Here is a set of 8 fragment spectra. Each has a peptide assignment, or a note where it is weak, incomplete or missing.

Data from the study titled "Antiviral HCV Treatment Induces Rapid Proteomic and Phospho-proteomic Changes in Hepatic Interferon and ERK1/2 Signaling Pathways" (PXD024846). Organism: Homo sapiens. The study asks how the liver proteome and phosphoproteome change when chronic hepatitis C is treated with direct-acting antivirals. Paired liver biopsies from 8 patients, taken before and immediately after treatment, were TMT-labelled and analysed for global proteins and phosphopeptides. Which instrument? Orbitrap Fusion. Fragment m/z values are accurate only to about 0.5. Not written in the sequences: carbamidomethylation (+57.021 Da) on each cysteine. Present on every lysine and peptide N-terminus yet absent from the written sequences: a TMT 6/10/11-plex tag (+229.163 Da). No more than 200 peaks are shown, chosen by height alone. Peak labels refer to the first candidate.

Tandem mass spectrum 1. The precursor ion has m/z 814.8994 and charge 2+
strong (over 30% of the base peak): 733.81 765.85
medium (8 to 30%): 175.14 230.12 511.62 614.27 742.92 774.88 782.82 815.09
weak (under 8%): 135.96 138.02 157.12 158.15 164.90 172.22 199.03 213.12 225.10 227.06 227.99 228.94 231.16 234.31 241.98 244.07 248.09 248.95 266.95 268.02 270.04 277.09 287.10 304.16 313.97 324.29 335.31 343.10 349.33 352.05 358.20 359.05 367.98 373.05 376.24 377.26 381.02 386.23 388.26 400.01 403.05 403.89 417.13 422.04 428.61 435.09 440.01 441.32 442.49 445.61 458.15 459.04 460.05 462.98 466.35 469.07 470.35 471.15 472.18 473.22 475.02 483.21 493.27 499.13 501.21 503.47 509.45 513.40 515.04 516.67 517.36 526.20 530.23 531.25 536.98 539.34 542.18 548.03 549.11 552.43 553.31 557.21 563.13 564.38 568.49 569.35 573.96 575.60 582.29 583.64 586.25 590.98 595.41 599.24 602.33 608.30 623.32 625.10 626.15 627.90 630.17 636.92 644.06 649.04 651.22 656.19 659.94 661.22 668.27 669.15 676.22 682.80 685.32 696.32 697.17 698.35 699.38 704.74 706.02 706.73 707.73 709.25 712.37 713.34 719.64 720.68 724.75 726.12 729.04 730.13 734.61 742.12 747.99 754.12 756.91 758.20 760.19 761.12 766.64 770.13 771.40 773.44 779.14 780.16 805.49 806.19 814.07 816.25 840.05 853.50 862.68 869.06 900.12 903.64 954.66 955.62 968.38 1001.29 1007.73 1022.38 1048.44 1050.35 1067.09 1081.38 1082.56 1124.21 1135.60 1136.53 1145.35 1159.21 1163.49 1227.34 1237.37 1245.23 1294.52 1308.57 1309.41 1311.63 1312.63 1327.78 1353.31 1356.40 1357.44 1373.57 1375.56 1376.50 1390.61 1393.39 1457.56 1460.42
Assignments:
175.14	y1
304.16	y2
358.20	a2
386.23	b2
417.13	y3
530.23	y4
531.25	y4+i
586.25	a4
614.27	b4
713.34	y6-H3PO4
765.85	precursor-H3PO4^2
1081.38	b8-H2O
1082.56	b8-H2O+i
1308.57	b10-NH3
1309.41	b10-NH3+i
Peptide: GVIDM(ox)GNS(ph)LIER
Confidence: high, 99%
Source protein: Spectrin alpha chain, non-erythrocytic 1 (SPTAN1, Q13813); Residues whose order the peaks leave open: G1-V2, I3-D4, M5-S8

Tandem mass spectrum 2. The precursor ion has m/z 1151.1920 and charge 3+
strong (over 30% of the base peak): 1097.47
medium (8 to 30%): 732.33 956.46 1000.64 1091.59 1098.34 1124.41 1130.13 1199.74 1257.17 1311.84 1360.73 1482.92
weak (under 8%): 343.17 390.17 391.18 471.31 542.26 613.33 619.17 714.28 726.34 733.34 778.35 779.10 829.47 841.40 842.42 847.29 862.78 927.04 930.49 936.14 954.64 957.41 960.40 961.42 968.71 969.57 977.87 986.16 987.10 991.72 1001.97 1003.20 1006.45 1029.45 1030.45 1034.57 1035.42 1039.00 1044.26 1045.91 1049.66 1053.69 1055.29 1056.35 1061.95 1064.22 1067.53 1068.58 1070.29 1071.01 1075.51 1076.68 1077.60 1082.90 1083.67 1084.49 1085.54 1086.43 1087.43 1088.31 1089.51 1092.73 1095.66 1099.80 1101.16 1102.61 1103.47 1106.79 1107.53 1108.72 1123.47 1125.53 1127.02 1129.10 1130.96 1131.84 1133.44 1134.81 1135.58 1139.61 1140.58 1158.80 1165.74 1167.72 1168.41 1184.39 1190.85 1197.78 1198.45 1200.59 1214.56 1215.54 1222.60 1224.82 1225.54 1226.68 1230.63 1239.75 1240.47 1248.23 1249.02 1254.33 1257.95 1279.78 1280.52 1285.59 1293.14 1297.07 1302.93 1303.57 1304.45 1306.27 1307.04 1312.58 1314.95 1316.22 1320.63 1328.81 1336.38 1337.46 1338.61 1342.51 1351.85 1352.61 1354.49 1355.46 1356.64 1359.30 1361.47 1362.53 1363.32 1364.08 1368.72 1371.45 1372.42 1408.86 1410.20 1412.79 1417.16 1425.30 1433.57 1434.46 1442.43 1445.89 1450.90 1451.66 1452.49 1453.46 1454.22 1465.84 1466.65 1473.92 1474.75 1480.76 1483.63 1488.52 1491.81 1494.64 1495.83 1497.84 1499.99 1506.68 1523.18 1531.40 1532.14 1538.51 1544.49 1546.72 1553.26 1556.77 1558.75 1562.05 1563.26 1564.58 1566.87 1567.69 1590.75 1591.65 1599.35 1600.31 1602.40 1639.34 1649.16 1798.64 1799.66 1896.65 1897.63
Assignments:
390.17	y4
391.18	y4+i
613.33	b4
732.33	y8
733.34	y8+i
778.35	b13^2
841.40	b6
842.42	b6+i
936.14	b16^2
956.46	b7
957.41	b7+i
960.40	y10
961.42	y10+i
1000.64	b17^2
1085.54	b8
1197.78	b22-H3PO4^2
1199.74	y25-H3PO4^2
1214.56	b9
1215.54	b9+i
1254.33	b23-H3PO4^2
1257.17	y26-H3PO4^2
1280.52	y13-H2O
1311.84	b24-H3PO4^2
1360.73	b24^2
1417.16	b25^2
1452.49	y15
1453.46	y15+i
1482.92	b28-H3PO4^2
1483.63	y16-H3PO4
Peptide: LQAALDDEEAGGRPAM(ox)EPGNGS(ph)LDLGGDSAGR
Confidence: high, 99%
Source protein: Heterogeneous nuclear ribonucleoprotein U (HNRNPU, Q00839); Residues whose order the peaks leave open: L1-A4, L5-D6, A10-R13, P14-M16, P18-S22, L23-D24, G26-D28, S29-R32

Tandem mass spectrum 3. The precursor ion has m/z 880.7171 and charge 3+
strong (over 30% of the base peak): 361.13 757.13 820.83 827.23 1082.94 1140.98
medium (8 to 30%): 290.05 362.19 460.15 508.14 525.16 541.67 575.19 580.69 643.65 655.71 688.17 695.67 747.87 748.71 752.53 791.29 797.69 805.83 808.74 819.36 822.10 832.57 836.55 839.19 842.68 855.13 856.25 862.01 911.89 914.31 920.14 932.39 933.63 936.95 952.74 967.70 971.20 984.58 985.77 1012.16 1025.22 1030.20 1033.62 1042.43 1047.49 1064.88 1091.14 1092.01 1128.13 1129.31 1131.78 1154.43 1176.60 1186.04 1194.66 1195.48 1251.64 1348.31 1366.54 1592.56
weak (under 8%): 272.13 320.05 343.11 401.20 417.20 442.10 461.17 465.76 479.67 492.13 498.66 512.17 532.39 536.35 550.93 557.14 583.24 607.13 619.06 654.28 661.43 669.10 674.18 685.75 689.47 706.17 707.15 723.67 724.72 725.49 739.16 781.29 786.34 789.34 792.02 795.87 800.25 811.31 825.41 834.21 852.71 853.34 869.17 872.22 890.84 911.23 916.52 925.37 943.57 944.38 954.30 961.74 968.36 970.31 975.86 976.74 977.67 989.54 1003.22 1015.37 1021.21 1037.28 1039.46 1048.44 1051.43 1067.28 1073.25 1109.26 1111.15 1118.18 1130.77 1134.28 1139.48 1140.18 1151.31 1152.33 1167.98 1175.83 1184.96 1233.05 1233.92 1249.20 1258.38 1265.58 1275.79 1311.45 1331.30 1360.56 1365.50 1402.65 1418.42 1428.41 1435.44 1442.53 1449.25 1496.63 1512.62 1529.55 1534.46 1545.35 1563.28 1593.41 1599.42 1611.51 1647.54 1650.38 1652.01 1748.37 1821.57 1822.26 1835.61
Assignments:
290.05	y2
343.11	y3-H2O
361.13	y3
362.19	y3+i
417.20	a2
460.15	y4
461.17	y4+i
575.19	y5
688.17	y6 or b5-H2O
695.67	y12^2
706.17	b5
723.67	y13^2
747.87	b12-H2O^2
757.13	b12^2
791.29	b13-H2O^2 or a6
797.69	y14^2
800.25	b13^2
805.83	y15-H3PO4^2
819.36	b6
827.23	b14-H2O^2
855.13	y15^2
911.23	y16^2
932.39	b7
967.70	y17^2 or b16-H2O^2
970.31	y8
984.58	b17-H3PO4^2
1033.62	b17^2
1047.49	b8
1048.44	b8+i
1091.14	b18^2
1140.98	b19^2
1251.64	b10
1365.50	b11
1512.62	b12
1821.57	y16
Peptide: SQSSSLLDM(ox)GNM(ox)SAS(ph)DLDVADR
Confidence: low, 60%
Not ruled out: SQSSSLLDM(ox)GNM(ox)S(ph)ASDLDVADR, very low, 35%
The peaks do not settle the modification site.
Source protein: Exocyst complex component 1 (EXOC1, Q9NV70)

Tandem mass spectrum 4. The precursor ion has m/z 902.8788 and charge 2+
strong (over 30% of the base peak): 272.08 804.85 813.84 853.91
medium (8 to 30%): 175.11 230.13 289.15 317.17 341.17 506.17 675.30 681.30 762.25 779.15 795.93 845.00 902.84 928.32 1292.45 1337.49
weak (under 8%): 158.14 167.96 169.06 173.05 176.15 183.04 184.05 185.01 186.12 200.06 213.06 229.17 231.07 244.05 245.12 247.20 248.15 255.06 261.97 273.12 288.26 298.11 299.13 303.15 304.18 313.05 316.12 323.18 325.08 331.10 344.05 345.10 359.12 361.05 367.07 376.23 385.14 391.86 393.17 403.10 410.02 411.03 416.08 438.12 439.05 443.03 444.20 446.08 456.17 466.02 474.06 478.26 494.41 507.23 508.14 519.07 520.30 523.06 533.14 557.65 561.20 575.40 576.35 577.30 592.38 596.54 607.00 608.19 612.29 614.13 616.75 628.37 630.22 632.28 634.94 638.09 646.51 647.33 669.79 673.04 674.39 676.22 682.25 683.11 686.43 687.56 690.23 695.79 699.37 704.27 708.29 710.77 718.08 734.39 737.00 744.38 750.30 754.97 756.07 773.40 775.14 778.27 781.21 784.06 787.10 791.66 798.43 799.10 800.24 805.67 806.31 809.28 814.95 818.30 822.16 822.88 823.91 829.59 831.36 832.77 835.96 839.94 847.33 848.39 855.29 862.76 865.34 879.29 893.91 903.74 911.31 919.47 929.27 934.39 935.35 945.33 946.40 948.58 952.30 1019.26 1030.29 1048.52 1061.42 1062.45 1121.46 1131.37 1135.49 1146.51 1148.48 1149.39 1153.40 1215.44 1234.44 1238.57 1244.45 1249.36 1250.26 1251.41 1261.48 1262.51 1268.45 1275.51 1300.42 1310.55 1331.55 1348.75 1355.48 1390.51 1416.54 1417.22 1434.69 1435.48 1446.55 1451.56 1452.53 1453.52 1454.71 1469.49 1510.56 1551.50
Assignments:
175.11	y1
272.08	y2
289.15	a1
317.17	b1
341.17	y3-H3PO4
439.05	y3
456.17	y4-H3PO4
561.20	b3
675.30	b4
676.22	b4+i
681.30	y6-H3PO4
744.38	b5-H3PO4
762.25	y6-NH3
779.15	y6
853.91	precursor-H3PO4^2
865.34	y8-H3PO4
928.32	b7-H3PO4
929.27	b7-H3PO4+i
945.33	y8-H2O
1244.45	y10
1390.51	y12-H3PO4
1435.48	b11-H3PO4
Peptide: SPFNS(ph)PSPQDS(ph)PR
Confidence: medium, 70%
Not ruled out: SPFNSPS(ph)PQDS(ph)PR, very low, 30%
The peaks do not settle the modification site.
Source protein: Nuclear factor 1 C-type (NFIC, P08651)

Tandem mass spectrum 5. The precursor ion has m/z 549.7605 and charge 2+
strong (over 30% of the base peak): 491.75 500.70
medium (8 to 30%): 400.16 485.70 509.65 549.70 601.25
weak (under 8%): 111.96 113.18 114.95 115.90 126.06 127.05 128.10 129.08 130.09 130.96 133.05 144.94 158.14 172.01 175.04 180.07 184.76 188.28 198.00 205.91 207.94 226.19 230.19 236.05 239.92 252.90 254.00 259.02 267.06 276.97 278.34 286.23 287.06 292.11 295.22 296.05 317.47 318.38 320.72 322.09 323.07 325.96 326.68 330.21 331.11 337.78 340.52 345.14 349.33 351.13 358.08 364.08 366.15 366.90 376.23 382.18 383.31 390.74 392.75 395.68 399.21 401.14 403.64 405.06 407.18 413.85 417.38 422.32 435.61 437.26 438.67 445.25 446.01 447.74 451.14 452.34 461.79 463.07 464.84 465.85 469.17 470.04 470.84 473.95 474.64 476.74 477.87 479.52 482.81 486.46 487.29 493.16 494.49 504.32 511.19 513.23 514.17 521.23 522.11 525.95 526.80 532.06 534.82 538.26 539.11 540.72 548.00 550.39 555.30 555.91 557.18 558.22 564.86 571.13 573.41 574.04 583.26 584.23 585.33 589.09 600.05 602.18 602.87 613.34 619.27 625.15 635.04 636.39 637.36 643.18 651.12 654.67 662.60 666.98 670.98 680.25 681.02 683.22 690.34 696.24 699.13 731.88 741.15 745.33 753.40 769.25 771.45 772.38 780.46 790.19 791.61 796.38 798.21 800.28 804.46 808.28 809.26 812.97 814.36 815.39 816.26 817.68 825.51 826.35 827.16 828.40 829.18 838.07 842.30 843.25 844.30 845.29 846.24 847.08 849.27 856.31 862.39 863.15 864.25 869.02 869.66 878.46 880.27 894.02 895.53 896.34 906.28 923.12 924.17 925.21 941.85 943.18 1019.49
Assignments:
175.04	y1
358.08	b2
400.16	y3
401.14	y3+i
445.25	b3
500.70	precursor-H3PO4^2
540.72	precursor-H2O^2
601.25	b5-H3PO4
602.18	b5-H3PO4+i
826.35	b7-H3PO4
827.16	b7-H3PO4+i
Peptide: GASSS(ph)PQR
Confidence: fairly high, 95%
Source protein: Serine/arginine repetitive matrix protein 1 (SRRM1, Q8IYB3); Residues whose order the peaks leave open: G1-A2, S4-S5, P6-Q7

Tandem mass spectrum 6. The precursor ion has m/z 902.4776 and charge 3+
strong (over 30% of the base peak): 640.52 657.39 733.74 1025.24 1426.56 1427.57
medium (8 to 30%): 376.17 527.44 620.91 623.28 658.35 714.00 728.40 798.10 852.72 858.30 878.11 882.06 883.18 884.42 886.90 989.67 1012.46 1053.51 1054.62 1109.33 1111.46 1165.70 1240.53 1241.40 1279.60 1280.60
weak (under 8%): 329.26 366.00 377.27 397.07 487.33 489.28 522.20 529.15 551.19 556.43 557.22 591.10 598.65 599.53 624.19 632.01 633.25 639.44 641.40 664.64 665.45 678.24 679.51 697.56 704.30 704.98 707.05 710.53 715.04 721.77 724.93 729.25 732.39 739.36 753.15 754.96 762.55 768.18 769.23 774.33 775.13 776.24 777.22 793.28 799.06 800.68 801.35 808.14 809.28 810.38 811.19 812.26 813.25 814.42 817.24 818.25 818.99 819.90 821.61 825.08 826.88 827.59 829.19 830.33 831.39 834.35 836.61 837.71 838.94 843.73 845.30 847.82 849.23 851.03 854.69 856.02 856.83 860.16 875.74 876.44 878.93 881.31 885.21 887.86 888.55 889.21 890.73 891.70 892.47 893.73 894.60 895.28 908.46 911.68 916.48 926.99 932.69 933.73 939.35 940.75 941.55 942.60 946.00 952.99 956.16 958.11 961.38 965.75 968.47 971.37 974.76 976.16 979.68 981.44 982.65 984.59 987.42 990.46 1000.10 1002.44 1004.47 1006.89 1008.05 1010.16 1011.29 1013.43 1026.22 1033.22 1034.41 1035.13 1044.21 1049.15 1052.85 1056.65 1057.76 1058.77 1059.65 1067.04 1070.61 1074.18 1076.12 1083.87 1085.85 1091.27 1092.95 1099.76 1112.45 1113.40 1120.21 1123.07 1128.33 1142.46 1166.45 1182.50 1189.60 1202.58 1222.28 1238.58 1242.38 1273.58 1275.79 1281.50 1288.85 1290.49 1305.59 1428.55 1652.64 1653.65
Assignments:
376.17	y1
377.27	y1+i
489.28	y2
527.44	y8^2
620.91	b9^2
640.52	y10^2
657.39	y4
658.35	y4+i
714.00	b10^2
728.40	y5
729.25	y5+i
733.74	y11^2
798.10	y12^2
989.67	b15^2
1012.46	b7
1025.24	b16^2
1053.51	y8
1109.33	b18^2
1111.46	b8
1112.45	b8+i
1165.70	b19^2
1240.53	b9
1241.40	b9+i
1279.60	y10
1280.60	y10+i
1426.56	b10
1652.64	b12
1653.65	b12+i
Peptide: SSVS(ph)TIQVEWPEPDLAPAIK
Confidence: very low, 35%
Not ruled out: SS(ph)VSTIQVEWPEPDLAPAIK, very low, 35%; SSVST(ph)IQVEWPEPDLAPAIK, very low, 15%; S(ph)SVSTIQVEWPEPDLAPAIK, very low, 10%
The peaks do not settle the modification site.
Source protein: Claudin-23 (CLDN23, Q96B33)

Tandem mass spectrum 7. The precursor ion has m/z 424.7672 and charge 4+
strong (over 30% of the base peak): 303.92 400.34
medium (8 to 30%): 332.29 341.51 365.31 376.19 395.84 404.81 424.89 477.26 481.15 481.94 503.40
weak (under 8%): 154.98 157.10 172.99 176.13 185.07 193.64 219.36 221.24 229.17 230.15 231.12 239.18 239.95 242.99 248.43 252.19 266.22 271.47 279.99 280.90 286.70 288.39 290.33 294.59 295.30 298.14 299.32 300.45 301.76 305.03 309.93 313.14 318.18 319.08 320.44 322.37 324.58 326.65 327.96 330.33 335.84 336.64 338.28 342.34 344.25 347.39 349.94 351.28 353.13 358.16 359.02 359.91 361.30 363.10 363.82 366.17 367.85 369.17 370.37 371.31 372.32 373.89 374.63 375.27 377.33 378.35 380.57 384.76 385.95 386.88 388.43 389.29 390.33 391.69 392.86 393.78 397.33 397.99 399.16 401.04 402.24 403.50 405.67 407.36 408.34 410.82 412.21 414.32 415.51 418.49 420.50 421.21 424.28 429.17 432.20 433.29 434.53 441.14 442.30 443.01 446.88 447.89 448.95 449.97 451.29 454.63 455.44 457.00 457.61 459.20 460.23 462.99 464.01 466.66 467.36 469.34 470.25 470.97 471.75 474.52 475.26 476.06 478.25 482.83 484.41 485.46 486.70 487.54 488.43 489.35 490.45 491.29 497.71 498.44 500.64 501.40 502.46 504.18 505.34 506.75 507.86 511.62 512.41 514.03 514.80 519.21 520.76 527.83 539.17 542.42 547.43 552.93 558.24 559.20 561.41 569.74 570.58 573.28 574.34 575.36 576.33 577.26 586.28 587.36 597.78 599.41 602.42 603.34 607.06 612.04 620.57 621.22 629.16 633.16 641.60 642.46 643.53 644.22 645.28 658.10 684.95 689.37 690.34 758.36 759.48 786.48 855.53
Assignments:
303.92	b4-H3PO4^3
376.19	y1
377.33	y1+i
400.34	precursor-H3PO4^4
455.44	b4-H3PO4^2
477.26	y2 or y6^2
576.33	y3
577.26	y3+i
689.37	y4
690.34	y4+i
Peptide: RKPS(ph)IVTK
Confidence: fairly high, 90%
Source protein: Transcriptional regulator ATRX (ATRX, P46100); Residues whose order the peaks leave open: R1-S4, V6-T7

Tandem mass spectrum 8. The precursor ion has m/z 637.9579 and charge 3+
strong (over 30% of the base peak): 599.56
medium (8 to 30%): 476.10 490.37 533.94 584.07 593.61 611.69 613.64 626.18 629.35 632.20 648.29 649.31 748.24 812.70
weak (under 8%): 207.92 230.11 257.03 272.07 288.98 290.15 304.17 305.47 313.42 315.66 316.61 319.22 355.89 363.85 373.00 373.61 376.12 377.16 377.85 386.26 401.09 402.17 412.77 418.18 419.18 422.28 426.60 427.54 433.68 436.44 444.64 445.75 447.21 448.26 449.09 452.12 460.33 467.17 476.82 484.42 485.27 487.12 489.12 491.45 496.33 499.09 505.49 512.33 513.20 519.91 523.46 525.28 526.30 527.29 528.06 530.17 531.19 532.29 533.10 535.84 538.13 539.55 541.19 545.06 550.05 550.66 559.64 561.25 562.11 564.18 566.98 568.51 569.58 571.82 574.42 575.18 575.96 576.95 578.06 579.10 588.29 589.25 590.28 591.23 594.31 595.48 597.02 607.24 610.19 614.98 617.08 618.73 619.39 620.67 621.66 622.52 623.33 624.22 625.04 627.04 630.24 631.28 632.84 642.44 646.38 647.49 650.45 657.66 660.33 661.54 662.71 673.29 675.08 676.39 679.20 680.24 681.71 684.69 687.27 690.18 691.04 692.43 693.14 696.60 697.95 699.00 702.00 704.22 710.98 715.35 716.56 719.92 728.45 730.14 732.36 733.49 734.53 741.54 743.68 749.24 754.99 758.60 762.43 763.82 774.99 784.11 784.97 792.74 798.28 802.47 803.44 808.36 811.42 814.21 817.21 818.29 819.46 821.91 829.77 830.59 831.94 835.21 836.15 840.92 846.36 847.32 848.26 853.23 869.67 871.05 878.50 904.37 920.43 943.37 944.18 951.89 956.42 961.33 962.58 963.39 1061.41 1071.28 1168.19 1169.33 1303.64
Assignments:
448.26	b2
449.09	b2+i
490.37	b7^2
533.94	b8^2
568.51	b9-H3PO4^2
584.07	y9^2 or y10-H3PO4^2
632.20	precursor-H2O^3
648.29	b4
649.31	b4+i
679.20	y5
680.24	y5+i
748.24	y6-H3PO4 or b11^2
812.70	b12^2
846.36	y6
Peptide: FALSPPHSS(ph)TCENR
Confidence: fairly high, 90%
Not ruled out: FALSPPHS(ph)STCENR, very low, 10%
The peaks do not settle the modification site.
Residues whose order the peaks leave open: F1-A2, L3-S4, P5-H7, T10-E12, N13-R14